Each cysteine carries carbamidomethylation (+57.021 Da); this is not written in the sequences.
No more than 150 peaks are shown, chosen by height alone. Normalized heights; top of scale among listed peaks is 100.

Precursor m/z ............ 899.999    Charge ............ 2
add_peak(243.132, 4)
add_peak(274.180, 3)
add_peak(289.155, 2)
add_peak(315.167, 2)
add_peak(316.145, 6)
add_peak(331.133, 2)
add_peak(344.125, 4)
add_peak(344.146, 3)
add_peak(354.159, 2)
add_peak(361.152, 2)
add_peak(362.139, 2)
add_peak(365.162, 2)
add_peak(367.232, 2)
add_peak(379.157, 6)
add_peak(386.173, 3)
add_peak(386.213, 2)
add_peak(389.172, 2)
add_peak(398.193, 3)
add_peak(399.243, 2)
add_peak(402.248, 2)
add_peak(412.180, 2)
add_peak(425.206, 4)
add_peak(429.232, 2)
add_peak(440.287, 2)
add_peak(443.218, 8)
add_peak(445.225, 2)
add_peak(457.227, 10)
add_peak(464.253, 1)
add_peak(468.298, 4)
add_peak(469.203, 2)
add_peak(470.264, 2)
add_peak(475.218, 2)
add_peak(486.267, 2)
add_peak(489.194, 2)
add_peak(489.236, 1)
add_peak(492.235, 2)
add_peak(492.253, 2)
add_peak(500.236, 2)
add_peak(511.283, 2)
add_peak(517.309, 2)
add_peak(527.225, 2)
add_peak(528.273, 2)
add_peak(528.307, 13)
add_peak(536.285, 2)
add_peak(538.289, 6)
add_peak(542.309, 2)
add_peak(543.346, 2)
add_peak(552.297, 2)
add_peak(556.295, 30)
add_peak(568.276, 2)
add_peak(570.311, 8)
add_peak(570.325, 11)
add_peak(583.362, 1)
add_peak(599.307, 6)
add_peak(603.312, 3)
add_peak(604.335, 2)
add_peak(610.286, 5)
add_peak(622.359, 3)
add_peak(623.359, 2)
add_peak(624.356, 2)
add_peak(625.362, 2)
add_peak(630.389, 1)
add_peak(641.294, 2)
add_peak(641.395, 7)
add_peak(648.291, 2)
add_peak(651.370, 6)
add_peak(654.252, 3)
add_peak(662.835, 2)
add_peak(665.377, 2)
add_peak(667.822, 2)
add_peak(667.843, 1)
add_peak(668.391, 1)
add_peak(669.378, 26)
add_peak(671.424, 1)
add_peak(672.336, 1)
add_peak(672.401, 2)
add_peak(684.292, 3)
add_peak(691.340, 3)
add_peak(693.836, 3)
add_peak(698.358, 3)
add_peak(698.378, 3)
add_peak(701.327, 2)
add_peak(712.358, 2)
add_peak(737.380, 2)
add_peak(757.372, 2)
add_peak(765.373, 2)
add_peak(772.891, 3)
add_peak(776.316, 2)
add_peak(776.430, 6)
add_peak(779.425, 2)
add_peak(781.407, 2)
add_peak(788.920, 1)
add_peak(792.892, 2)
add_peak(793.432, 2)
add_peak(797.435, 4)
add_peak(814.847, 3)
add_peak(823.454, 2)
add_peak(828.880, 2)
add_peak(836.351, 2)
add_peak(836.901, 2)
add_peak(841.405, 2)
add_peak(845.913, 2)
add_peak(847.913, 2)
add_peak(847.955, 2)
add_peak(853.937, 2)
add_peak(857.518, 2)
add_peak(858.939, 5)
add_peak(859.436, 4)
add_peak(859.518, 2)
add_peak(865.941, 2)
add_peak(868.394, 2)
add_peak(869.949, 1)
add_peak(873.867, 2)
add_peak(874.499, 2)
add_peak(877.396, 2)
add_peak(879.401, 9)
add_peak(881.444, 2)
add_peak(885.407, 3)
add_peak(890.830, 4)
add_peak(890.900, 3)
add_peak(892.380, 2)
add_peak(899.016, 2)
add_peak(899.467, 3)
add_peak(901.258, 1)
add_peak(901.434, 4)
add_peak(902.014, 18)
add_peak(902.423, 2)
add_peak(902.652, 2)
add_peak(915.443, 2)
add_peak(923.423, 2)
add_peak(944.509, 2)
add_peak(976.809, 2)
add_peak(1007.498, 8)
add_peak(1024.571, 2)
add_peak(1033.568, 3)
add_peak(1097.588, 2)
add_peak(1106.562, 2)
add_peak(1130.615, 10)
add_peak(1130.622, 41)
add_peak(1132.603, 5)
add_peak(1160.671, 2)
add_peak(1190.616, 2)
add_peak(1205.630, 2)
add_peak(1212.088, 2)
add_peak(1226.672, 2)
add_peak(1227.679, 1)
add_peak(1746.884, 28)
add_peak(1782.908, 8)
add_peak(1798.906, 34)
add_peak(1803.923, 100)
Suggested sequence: LVDDLIPGTVTATTVQR - 90%
Elemental formula: C78H135N21O27; Calculated mass: 1797.9836 Da; Share of listed intensity explained: 18%; Protein match: Flagellar biosynthesis protein FlhA (flhA, Q03845); Residues: 529-545
Fragment assignments:
  402.248 y3
  604.335 y5
  776.430 y7
  1033.568 y10
  1130.615 y11
  622.359 y12^2
  443.218 b4
  556.295 b5
  669.378 b6
  823.454 b8
  486.267 y4-NH3
  1226.672 y12-NH3
  425.206 b4-H2O
  538.289 b5-H2O
  651.370 b6-H2O
  528.307 a5
  1227.679 y12-NH3 M+1

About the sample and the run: The sample material stems from Caulobacter vibrioides NA1000. Sample conditions: strain: NA1000; material: whole cells. Cleavage enzyme: trypsin. Analysis was carried out on timsTOF Pro.